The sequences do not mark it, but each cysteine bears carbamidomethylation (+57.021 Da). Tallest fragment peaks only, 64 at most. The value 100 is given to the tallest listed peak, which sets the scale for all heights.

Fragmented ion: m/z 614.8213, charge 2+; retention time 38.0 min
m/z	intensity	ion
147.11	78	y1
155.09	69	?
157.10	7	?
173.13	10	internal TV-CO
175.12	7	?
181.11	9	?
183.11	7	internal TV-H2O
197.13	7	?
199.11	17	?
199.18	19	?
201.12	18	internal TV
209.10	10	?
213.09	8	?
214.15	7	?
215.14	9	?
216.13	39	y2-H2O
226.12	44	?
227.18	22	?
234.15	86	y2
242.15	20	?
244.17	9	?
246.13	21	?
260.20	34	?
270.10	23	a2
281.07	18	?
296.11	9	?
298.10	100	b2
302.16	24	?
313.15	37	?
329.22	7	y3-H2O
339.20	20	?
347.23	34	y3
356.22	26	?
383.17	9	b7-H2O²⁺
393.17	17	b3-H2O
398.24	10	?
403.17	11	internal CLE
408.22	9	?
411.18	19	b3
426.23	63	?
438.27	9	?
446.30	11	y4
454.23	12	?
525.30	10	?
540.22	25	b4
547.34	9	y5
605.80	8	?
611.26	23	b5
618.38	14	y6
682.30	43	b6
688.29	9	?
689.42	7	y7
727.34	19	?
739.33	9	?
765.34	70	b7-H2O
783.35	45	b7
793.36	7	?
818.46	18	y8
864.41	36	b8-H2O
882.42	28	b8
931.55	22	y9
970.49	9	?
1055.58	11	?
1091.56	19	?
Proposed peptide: HCLEAATVLSK, near certain
Modifications: only the fixed ones
Elemental formula: C52H89N15O17S
Theoretical neutral mass: 1227.6282 Da
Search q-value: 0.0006
Termini: one end was not made by the enzyme

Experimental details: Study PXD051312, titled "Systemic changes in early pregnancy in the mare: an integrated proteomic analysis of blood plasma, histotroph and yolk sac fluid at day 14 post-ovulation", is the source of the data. The sample was obtained from Equus caballus. The study examines systemic proteome changes in early equine pregnancy by comparing blood plasma from pregnant and non-pregnant Thoroughbred mares at day 14 after ovulation. Plasma results were aligned with proteomes of uterine fluid (histotroph) and conceptus yolk sac fluid from 14-day pregnant mares. The proteins were cleaved with trypsin. Fragmentation: HCD.